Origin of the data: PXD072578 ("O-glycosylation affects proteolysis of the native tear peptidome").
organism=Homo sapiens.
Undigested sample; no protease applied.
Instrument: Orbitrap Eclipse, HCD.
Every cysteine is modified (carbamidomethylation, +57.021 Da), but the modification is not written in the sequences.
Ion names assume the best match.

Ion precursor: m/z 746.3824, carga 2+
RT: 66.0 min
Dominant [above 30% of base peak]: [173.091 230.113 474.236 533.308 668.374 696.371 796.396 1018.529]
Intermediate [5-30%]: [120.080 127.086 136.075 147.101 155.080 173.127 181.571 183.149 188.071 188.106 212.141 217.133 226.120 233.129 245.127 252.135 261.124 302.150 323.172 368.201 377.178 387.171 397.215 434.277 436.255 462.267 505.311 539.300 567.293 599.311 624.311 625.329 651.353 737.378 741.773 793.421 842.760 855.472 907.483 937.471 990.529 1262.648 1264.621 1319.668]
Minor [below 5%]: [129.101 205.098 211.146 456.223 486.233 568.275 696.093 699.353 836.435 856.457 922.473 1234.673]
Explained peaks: 173.091: y2 +PG; 230.113: y3 +G; 377.178: y4 +F; 474.236: y5 +P; 699.353: y7 +PQ; 796.396: y8 +P; 261.124: b2 +YP; 625.329: b6; 696.371: b7 +A; 793.421: b8 +P; 1018.529: b10 +PQ; 1262.648: b12 +PF; 1319.668: b13 +G; 155.080: y2-H2O; 233.129: a2; 668.374: a7; 737.378: prec-H2O 2+; 205.098: FG internal; 217.133: PF-CO internal; 226.120: PQ internal; 245.127: PF internal; 252.135: PPG internal; 302.150: PFG internal; 323.172: PPQ internal; 436.255: PGPLA internal; 462.267: PPGPL internal; 533.308: PPGPLA internal; 567.293: PPQPF internal; 624.311: PPQPFG internal; 120.080: imm F; 136.075: imm Y
Rank 1: YPPGPLAPPQPFGPG (99%)
Chemical formula: C73H102N16O18 | Calculated mass: 1490.7558 Da | Precursor mass error: -3.7 ppm | Bond coverage: 8 of 14 | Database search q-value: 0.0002 | From protein: Submaxillary gland androgen-regulated protein 3B (SMR3B, P02814) | Position in protein: 30-44 | Stretches of unproven order: Y1-P2, P3-L6, P9-Q10, P14-G15